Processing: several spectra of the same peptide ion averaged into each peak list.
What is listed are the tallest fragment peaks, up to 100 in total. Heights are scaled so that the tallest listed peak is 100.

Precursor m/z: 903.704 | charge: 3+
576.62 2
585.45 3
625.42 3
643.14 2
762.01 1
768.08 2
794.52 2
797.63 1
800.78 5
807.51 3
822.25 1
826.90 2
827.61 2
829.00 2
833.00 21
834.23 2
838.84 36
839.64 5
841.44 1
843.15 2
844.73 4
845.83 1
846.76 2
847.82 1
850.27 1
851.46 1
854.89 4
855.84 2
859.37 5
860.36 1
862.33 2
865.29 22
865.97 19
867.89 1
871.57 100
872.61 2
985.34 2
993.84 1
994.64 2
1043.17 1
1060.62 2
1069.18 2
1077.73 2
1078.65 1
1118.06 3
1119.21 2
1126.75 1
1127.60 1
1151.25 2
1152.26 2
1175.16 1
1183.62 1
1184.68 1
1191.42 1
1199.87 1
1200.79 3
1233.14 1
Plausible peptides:
  VLFDS[+79.9663]SS[+79.9663]EREDDEKDGDHEIVK (confidence 35%)
  VLFDS[+79.9663]S[+79.9663]SEREDDEKDGDHEIVK (confidence 30%)
  VLFDSS[+79.9663]S[+79.9663]EREDDEKDGDHEIVK (confidence 25%)
Ion assignments, taking the likeliest candidate:
y5 625.42
y10(2+) 585.45
y14(2+) 843.15
y18(2+) 1118.06
y20(3+) 833.00
y18-H3PO4(2+) 1069.18

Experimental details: Sampled organism(s): Plasmodium falciparum. The data were collected using CID fragmentation. Expect fragment mass errors of up to 0.5 m/z.